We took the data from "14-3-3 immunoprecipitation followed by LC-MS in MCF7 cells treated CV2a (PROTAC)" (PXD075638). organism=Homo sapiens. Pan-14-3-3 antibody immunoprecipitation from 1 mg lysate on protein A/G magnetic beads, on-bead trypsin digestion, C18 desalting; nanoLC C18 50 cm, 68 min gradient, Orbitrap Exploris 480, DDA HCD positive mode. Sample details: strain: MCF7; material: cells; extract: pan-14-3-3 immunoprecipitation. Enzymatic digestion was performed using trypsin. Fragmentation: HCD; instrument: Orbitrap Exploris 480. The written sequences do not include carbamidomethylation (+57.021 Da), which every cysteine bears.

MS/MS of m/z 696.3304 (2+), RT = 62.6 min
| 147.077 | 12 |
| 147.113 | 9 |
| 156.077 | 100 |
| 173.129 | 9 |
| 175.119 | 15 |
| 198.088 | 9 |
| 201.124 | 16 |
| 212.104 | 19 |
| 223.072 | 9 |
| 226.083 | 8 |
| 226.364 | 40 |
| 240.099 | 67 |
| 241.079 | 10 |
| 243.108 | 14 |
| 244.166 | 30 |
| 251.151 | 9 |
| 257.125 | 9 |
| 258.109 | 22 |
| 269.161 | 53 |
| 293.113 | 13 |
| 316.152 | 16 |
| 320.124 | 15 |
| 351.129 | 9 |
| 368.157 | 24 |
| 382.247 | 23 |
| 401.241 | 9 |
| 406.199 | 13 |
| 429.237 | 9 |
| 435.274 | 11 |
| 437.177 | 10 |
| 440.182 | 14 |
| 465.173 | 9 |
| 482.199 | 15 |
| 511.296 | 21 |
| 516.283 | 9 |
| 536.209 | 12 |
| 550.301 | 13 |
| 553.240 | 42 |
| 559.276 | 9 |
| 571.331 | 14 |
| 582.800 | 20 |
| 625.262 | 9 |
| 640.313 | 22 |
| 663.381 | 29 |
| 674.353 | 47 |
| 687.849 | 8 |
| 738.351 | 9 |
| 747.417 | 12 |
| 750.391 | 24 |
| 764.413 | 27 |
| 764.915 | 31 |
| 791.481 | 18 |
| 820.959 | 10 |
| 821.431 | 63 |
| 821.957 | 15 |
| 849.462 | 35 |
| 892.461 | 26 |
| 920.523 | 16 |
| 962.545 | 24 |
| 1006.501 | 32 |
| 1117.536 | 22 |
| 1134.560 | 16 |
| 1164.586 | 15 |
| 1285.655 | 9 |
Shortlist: {"EQQNAFYEILH": "99%"}
PTMs: none
Precursor mass error: -3.9 ppm
Protein: Immunoglobulin G-binding protein A (spa, P38507)
Species: Staphylococcus aureus
Measured neutral mass: 1390.646 Da
Ion assignments: 156.077 [y_1], 269.161 [y_2], 382.247 [y_3], 674.353 [y_5], 892.461 [y_7], 1006.501 [y_8], 1134.560 [y_9], 258.109 [b_2], 251.151 [y_2-H2O], 1117.536 [y_9-NH3], 559.276 [y_9-NH3++], 240.099 [b_2-H2O], 241.079 [b_2-NH3], 368.157 [b_3-H2O], 482.199 [b_4-H2O], 553.240 [b_5-H2O], 243.108 [internal QN], 257.125 [internal QQ], 293.113 [internal YE], 406.199 [internal YEI], 440.182 [internal FYE]